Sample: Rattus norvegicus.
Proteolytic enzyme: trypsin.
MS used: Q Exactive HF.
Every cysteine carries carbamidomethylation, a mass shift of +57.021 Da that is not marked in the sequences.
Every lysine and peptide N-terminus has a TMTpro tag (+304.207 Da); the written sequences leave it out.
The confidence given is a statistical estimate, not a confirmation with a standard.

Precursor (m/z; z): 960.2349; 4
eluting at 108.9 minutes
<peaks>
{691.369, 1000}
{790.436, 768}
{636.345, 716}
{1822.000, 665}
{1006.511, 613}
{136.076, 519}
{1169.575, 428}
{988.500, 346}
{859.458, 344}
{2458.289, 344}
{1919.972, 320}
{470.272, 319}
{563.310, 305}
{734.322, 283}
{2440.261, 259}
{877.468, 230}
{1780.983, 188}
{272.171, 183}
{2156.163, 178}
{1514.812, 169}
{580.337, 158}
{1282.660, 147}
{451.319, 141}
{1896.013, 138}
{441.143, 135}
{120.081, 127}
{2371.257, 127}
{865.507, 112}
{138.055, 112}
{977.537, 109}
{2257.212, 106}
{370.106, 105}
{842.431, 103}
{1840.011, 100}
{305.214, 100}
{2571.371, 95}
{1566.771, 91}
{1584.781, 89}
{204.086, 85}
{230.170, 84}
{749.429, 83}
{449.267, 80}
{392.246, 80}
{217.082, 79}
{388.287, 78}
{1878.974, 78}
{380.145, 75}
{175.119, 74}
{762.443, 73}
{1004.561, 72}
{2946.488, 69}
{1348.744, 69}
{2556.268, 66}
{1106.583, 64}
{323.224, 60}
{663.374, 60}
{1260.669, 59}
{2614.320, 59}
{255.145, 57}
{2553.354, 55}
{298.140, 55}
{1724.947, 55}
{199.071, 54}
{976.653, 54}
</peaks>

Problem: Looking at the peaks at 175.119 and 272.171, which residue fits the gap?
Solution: The spacing comes out at 97.052. That corresponds to proline (P), residue mass 97.053.

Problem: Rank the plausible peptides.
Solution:
- SGNQVSEYISNTFLDKQNEVEIPS[Phospho]PTPR	confident, 98%

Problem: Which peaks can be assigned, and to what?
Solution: 175.119 = y1 +R | 272.171 = y2 +P | 470.272 = y4 +PT | 734.322 = y6 +PS[Phospho] | 1878.974 = y13 | 2556.268 = y19 | 392.246 = b1 +S | 449.267 = b2 +G | 563.310 = b3 +N | 691.369 = b4 +Q | 790.436 = b5 +V | 877.468 = b6 +S | 1006.511 = b7 +E | 1169.575 = b8 +Y | 1282.660 = b9 +I | 1584.781 = b12 +SNT | 1260.669 = b17++ | 255.145 = y2-NH3 | 636.345 = y6-H3PO4 | 749.429 = y7-H3PO4 | 977.537 = y9-H3PO4 | 1106.583 = y10-H3PO4 | 1780.983 = y13-H3PO4 | 1896.013 = y14-H3PO4 | 2156.163 = y16-H3PO4 | 2257.212 = y17-H3PO4 | 2371.257 = y18-H3PO4 | 2458.289 = y19-H3PO4 | 2571.371 = y20-H3PO4 | 859.458 = b6-H2O | 988.500 = b7-H2O | 1566.771 = b12-H2O | 663.374 = a4 | 762.443 = a5 | 199.071 = int. SE-H2O | 217.082 = int. SE | 380.145 = int. SEY | 120.081 = imm(F) | 136.076 = imm(Y) | 305.214 = intact tag

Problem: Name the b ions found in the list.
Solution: b1, b2, b3, b4, b5, b6, b7, b8, b9, b12 and b17.